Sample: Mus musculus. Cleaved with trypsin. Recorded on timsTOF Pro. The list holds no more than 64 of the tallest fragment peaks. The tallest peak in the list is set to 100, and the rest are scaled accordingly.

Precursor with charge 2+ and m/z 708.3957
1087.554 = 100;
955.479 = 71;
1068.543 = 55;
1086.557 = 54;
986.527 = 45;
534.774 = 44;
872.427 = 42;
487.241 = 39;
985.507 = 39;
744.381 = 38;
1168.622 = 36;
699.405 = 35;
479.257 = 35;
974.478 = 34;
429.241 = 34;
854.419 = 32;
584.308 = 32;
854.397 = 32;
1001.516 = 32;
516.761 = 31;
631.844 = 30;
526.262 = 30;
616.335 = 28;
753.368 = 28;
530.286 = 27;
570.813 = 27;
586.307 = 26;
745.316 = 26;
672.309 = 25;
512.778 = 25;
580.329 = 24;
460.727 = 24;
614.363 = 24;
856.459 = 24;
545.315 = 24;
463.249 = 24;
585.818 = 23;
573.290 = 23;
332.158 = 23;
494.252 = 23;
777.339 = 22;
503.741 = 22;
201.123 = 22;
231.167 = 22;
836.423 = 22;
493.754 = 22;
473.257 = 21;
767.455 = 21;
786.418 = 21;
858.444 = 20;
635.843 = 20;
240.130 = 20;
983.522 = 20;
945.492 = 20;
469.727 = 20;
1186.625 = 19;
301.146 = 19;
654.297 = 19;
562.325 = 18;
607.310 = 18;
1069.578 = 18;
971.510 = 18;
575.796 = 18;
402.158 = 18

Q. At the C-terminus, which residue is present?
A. Leucine or isoleucine, i.e. L/I.

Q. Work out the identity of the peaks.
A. y2 +VL = 231.167 | y7 = 767.455 | b5 = 562.325 | b7 +SH = 786.418 | b9 +AQ = 985.507 | b10 +T = 1086.557 | y9-H2O = 983.522 | b10-H2O = 1068.543 | b10-H2O++ = 534.774 | b11-NH3 = 1168.622 | b11-H2O++ = 584.308 | precursor-H2O++ = 699.405

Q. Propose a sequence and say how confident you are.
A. ITTVFSHAQTVVL (prob. 0.98)

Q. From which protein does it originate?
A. Small ribosomal subunit protein eS27 (Rps27, Q6ZWU9), residues 43 to 55 (shared; other genes: 1).